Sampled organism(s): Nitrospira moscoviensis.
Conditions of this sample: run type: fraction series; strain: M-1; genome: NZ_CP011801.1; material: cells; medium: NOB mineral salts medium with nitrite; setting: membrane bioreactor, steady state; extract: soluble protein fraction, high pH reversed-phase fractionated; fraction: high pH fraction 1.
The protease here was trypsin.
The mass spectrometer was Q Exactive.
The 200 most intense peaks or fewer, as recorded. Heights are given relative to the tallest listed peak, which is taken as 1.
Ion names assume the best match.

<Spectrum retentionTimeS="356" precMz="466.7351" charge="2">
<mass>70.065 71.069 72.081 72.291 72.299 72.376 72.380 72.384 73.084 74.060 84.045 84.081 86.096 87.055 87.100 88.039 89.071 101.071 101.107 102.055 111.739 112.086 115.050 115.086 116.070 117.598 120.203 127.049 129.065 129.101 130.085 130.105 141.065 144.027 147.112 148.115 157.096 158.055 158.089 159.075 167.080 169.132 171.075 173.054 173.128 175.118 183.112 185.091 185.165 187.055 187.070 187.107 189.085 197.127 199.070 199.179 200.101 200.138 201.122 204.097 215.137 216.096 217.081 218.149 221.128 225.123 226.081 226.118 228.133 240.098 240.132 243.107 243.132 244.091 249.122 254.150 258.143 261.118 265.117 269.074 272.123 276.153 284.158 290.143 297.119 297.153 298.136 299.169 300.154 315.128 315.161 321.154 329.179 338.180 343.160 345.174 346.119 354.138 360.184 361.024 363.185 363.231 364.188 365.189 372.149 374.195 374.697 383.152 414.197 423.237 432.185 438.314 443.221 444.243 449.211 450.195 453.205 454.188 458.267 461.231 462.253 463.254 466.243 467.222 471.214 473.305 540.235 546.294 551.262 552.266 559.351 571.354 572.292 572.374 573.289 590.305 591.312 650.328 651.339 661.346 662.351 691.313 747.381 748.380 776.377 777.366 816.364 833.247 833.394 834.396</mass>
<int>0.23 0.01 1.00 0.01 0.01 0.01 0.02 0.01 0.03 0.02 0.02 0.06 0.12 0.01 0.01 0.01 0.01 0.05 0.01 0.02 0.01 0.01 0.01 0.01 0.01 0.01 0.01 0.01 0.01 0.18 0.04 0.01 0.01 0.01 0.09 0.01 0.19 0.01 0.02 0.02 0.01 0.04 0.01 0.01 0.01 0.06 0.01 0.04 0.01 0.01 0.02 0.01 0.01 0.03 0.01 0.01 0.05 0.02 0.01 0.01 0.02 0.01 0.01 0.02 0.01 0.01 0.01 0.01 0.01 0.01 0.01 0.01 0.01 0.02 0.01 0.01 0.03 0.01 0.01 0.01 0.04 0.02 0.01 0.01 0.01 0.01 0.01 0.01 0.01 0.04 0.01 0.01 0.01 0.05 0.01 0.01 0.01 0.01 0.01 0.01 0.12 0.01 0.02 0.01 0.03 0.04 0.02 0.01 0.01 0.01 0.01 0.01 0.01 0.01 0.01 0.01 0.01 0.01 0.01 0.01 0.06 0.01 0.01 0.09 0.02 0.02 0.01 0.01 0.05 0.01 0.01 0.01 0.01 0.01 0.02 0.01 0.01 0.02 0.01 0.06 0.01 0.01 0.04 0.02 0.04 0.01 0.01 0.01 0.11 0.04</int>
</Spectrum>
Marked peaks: 147.112 (y1+ +K), 276.153 (y2+ +E), 363.185 (y3+ +S), 462.253 (y4+ +V), 590.305 (y5+ +Q), 661.346 (y6+ +A), 776.377 (y7+ +D), 833.394 (y8+ +G), 157.096 (b2+ +VG), 272.123 (b3+ +D), 343.160 (b4+ +A), 471.214 (b5+ +Q), 130.085 (y1-NH3+), 258.143 (y2-H2O+), 345.174 (y3-H2O+), 444.243 (y4-H2O+), 573.289 (y5-NH3+), 816.364 (y8-NH3+), 453.205 (b5-H2O+), 454.188 (b5-NH3+), 129.101 (a2+), 443.221 (a5+), 159.075 (int(DA-CO)), 173.054 (int(GD)), 187.070 (int(DA)), 187.107 (int(VS)), 189.085 (int(SE-CO)), 199.070 (int(SE-H2O)), 200.101 (int(AQ)), 200.138 (int(QV-CO)), 217.081 (int(SE)), 228.133 (int(QV)), 244.091 (int(GDA)), 299.169 (int(AQV)), 315.128 (int(DAQ)), 372.149 (int(GDAQ)), 414.197 (int(DAQV)), 72.081 (V immonium), 84.045 (E-H2O immonium), 84.081 (K-NH3 immonium), 88.039 (D immonium), 101.071 (Q immonium), 101.107 (K immonium), 102.055 (E immonium), 130.105 (a2+ M+1), 148.115 (y1+ M+1), 364.188 (y3+ M+1), 365.189 (y3+ M+2), 463.254 (y4+ M+1), 591.312 (y5+ M+1), 662.351 (y6+ M+1), 834.396 (y8+ M+1)
Best match: VGDAQVSEK, probability 0.99
Mods: none | Molecular formula: C38H65N11O16 | Monoisotopic mass: 931.4611 Da | Mass error: -5.8 ppm | Share of listed intensity explained: 63% | Cleavages seen: 8 of 8 | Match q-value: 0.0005 | Organism: Nitrospira moscoviensis | Measured neutral mass: 931.456 Da